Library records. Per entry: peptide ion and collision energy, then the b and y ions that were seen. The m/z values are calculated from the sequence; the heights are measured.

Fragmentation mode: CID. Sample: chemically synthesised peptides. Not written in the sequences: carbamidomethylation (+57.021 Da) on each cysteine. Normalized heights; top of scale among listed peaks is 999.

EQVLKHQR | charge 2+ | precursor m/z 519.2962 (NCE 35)
440.236/999 y3
568.331/360 y4
681.415/280 y5
454.775/200 y7(2+)
175.119/160 y1
303.178/160 y2
780.484/160 y6
357.177/120 b3
390.746/120 y6(2+)
258.108/80 b2
341.211/80 y5(2+)
470.261/80 b4
863.473/80 b7

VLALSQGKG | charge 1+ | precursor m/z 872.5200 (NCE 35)
797.488/999 b8
660.367/579 y7
476.246/569 y5
612.372/400 b6
589.330/280 y6
669.393/220 b7
284.197/130 b3
773.452/120 y8
389.214/90 y4
484.313/40 b5
261.156/30 y3
397.281/20 b4

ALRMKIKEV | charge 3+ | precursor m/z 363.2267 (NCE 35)
421.276/999 b7(2+)
452.276/999 y7(2+)
485.797/937 b8(2+)
508.818/812 y8(2+)
488.308/500 y4
357.228/437 b6(2+)
341.230/375 b3
472.270/312 b4
600.365/312 b5
375.224/250 y3
244.658/187 y4(2+)
300.686/187 b5(2+)
713.449/187 b6
118.086/125 y1
185.128/125 b2

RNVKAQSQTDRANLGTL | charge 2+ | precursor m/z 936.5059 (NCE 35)
1128.576/999 b10
744.436/902 y7
870.959/166 b16(2+)
820.435/153 b15(2+)
858.455/153 y16(2+)
735.382/111 b13(2+)
678.361/83 b12(2+)
1374.697/83 y13
1601.861/69 y15
697.410/55 b6
784.442/55 b7
859.463/55 y8
912.501/55 b8
498.315/42 b4
642.842/42 b11(2+)
960.511/42 y9
1175.601/42 y11
1715.903/42 y16
370.220/28 b3
430.235/28 y8(2+)
569.352/28 b5
588.335/28 y6
791.924/28 b14(2+)
801.434/28 y15(2+)
1013.549/28 b9
1303.660/28 y12
1502.792/28 y14
403.255/14 y4
456.754/14 b8(2+)

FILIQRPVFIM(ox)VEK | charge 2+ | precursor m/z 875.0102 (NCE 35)
1227.761/999 b10
744.934/799 y12(2+)
771.488/799 b6
1114.677/799 b9
557.842/599 b9(2+)
801.476/599 y13(2+)
967.609/599 b8
1602.908/599 b13
374.244/400 b3
522.259/400 y4
614.384/400 b10(2+)
635.343/400 y5
687.902/400 b11(2+)
688.392/400 y11(2+)
782.412/400 y6
978.533/400 y8
1374.797/400 b11
1473.865/400 b12
615.386/200 b5
631.850/200 y10(2+)
737.436/200 b12(2+)
1134.634/200 y9
1262.693/200 y10
1375.777/200 y11

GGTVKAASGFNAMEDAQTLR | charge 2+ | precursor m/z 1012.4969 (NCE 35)
1439.658/999 y13
1581.733/839 y15
1352.626/819 y12
1510.695/719 y14
588.346/579 y5
855.417/529 y16(2+)
1436.647/509 b15
1148.536/430 y10
1295.605/410 y11
963.456/380 y8
990.500/360 b11
832.416/310 y7
703.373/280 y6
514.298/260 b6
1034.494/260 y9
585.336/230 b7
876.457/160 b10
955.475/160 y18(2+)
1321.620/160 b14
672.367/150 b8
729.389/130 b9
1061.537/110 b12
1192.578/100 b13
1635.743/100 b17
1849.875/100 b19
904.952/90 y17(2+)
1709.828/90 y16
389.251/80 y3
438.732/70 b10(2+)
517.309/70 y4
925.441/70 b19(2+)
443.261/60 b5
818.375/60 b17(2+)
315.166/50 b4
648.306/50 y11(2+)
495.754/40 b11(2+)
718.827/40 b15(2+)
754.346/40 b16(2+)
868.899/40 b18(2+)
1507.685/40 b16
531.272/30 b12(2+)
720.333/30 y13(2+)
755.851/30 y14(2+)
791.370/30 y15(2+)
983.986/30 y19(2+)
596.793/20 b13(2+)
661.314/20 b14(2+)
676.817/20 y12(2+)

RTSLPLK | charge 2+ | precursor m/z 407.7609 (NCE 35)
668.409/999 b6
458.272/709 b4
147.113/230 y1
357.250/210 y3
278.166/80 b5(2+)
555.325/40 b5
260.197/30 y2
658.413/30 y6
345.188/20 b3
557.366/10 y5

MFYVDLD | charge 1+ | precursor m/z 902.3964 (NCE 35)
769.359/999 b6
656.275/280 b5
442.180/160 b3
541.248/100 b4
624.288/100 y5
461.224/40 y4
771.356/30 y6
279.116/20 b2

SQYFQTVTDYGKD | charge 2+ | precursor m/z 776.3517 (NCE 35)
698.299/999 y6
1336.606/799 y11
709.833/639 b12(2+)
898.415/619 y8
1173.542/579 y10
1026.474/470 y9
597.251/460 y5
755.336/440 b6
482.225/420 y4
854.404/400 b7
732.836/330 y12(2+)
1233.542/330 b10
654.288/280 b5
797.368/270 y7
379.161/260 b3
668.806/250 y11(2+)
319.161/230 y3
1070.479/230 b9
526.230/190 b4
955.452/160 b8
1290.564/110 b11
262.140/30 y2
513.741/30 y9(2+)
587.275/30 y10(2+)
399.187/20 y7(2+)
449.711/10 y8(2+)

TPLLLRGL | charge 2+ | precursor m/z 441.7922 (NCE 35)
458.309/999 y4
391.268/819 y7(2+)
684.477/669 y6
571.393/599 y5
199.108/420 b2
425.276/390 b4
312.192/320 b3
342.742/220 y6(2+)
345.224/210 y3
347.734/160 b6(2+)
376.245/110 b7(2+)
538.360/90 b5
694.461/90 b6
781.529/60 y7
189.123/40 y2
751.482/20 b7

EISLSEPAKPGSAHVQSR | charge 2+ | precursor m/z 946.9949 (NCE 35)
938.480/999 y9
1234.665/529 y12
882.474/150 y17(2+)
756.377/140 b7
617.836/130 y12(2+)
825.932/130 y16(2+)
530.282/100 b5
1066.575/70 y10
626.337/60 y5
782.416/60 y15(2+)
725.873/50 y14(2+)
1450.740/50 y14
784.406/40 y7
841.427/40 y8
1363.708/40 y13
659.325/30 b6
697.374/30 y6
859.939/30 b17(2+)
469.744/20 y9(2+)
489.278/20 y4
569.310/20 y11(2+)
702.859/20 b14(2+)
816.423/20 b16(2+)
1137.612/20 y11
1196.616/20 b12
1404.712/20 b14
1718.871/20 b17
533.791/10 y10(2+)
682.357/10 y13(2+)
827.415/10 b8
1109.584/10 b11
1267.653/10 b13
1503.780/10 b15

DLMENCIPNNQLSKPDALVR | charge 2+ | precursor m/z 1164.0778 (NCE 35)
1451.797/999 y13
670.388/460 y6
1106.564/310 y19(2+)
458.309/240 y4
919.981/170 y16(2+)
885.515/160 y8
798.483/110 y7
782.944/100 y14(2+)
998.599/100 y9
1869.847/100 b16
763.275/90 b6
726.402/80 y13(2+)
876.359/70 b7
984.502/70 y17(2+)
1126.658/70 y10
1240.701/60 y11
1564.881/60 y14
1050.022/50 y18(2+)
603.244/30 b5
1354.744/30 y12
1442.640/30 b12
1657.767/30 b14
489.201/20 b4
862.959/20 y15(2+)
1329.556/20 b11
1529.672/20 b13
1724.911/20 y15
387.271/10 y3
563.833/10 y10(2+)
1027.488/10 b18(2+)
1087.455/10 b9
1201.498/10 b10
1838.954/10 y16

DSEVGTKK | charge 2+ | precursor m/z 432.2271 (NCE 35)
374.714/999 y7(2+)
532.345/447 y5
589.246/421 b6
332.109/210 b3
376.255/158 y3
433.277/131 y4
661.388/131 y6
203.066/79 b2
217.142/79 y4(2+)
147.113/53 y1
717.341/53 b7
331.198/26 y6(2+)